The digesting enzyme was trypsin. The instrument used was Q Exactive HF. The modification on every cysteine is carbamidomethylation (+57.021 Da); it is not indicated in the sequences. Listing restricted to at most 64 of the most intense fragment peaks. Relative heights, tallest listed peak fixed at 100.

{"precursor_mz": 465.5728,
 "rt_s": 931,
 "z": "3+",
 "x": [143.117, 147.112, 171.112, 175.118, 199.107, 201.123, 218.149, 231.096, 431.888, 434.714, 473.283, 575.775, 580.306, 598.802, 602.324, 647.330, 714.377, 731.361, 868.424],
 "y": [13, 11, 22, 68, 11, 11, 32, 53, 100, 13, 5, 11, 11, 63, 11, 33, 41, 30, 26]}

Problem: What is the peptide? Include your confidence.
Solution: TPSQLHEEQVAR - 0.99

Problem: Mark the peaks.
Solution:
* 171.112 = a2
* 175.118 = y1
* 199.107 = b2
* 431.888 = y11(3+)
* 434.714 = y7(2+)
* 473.283 = y4
* 598.802 = y10(2+)
* 602.324 = y5
* 647.330 = y11(2+)
* 731.361 = y6
* 868.424 = y7